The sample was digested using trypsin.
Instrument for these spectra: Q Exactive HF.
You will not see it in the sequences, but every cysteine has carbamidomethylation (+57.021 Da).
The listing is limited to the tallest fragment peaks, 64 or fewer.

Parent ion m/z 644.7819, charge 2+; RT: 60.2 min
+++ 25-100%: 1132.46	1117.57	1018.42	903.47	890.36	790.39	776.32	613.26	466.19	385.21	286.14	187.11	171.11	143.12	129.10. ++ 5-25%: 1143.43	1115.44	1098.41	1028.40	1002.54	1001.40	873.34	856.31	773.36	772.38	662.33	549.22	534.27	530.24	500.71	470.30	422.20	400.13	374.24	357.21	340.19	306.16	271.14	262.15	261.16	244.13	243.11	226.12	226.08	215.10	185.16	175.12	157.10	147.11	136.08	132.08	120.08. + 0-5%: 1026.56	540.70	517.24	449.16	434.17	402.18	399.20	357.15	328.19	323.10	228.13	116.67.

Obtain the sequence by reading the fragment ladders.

A neutral mass of 1287.549 Da follows from the precursor at m/z 644.7819 with charge 2+.

We read the y series from the C-terminus, starting from water plus a proton (19.018):
y1 175.12: +156.10 = R
y2 306.16: +131.04 = M
y3 466.19: +160.03 = C(+57.02)
y4 613.26: +147.07 = F
y5 776.32: +163.06 = Y
y6 890.36: +114.04 = N
y7 1018.42: +128.06 = Q
y8 1132.46: +114.04 = N
Subtracting the last y ion from MH+: 156.10 = maybe R, or G + V; order not shown

b ions read from the N-terminal end; the starting point is a proton (1.007):
b 157.10: +156.09 = maybe R, or G + V; order not shown
b 271.14: +114.04 = N
b 399.20: +128.06 = Q

These singly charged ions give only part of the sequence: {156.09}NQNYFCMR.

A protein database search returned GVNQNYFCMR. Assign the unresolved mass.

GV accounts for the 156.09 gap (calc. 156.090).
Whole peptide: calculated 1287.549 Da, measured 1287.549.

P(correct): 99%
Assignments: 120.08 = imm. F, 129.10 = a2, 136.08 = imm. Y, 157.10 = b2, 175.12 = y1, 243.11 = int. NQ, 271.14 = b3, 306.16 = y2, 357.15 = int. NQN, 399.20 = b4, 449.16 = y3-NH3, 466.19 = y3, 613.26 = y4, 776.32 = y5, 873.34 = y6-NH3, 890.36 = y6, 1001.40 = y7-NH3, 1018.42 = y7, 1115.44 = y8-NH3, 1132.46 = y8